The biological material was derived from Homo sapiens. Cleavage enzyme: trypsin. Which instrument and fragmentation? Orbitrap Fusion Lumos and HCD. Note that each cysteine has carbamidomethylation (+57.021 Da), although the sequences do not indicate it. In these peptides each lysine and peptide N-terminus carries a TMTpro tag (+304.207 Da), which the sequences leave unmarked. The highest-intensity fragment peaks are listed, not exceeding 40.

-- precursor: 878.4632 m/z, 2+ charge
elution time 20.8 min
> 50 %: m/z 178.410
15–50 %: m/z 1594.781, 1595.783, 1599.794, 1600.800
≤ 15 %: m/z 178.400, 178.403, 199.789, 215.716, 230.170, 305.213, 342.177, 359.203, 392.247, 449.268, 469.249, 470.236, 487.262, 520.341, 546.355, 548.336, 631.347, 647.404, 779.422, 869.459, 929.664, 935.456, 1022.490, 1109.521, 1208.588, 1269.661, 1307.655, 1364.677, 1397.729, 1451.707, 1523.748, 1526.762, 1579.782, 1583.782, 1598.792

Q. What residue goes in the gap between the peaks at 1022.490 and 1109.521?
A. The peaks are 87.031 apart, matching serine (S) with residue mass 87.032.

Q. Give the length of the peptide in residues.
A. 14 amino acid residues.

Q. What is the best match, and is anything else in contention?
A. {"SGVVSSATFEQPSR": "confident"}

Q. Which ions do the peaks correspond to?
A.
m/z 305.213: tag ion
m/z 342.177: y3-NH3
m/z 359.203: y3
m/z 392.247: b1
m/z 449.268: b2
m/z 469.249: y4-H2O
m/z 470.236: y4-NH3
m/z 487.262: y4
m/z 520.341: a3
m/z 548.336: b3
m/z 647.404: b4
m/z 869.459: precursor-H2O++
m/z 935.456: y8
m/z 1022.490: y9
m/z 1109.521: y10
m/z 1208.588: y11
m/z 1269.661: b10
m/z 1307.655: y12
m/z 1364.677: y13
m/z 1397.729: b11

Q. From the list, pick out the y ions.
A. y3, y4, y8, y9, y10, y11, y12 and y13.

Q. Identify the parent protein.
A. CDP-diacylglycerol--glycerol-3-phosphate 3-phosphatidyltransferase, mitochondrial (PGS1, Q32NB8), residues 526 to 539.

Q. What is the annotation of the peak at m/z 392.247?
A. The signal at m/z 392.247 corresponds to b1, namely the first residue (S), charge 1+.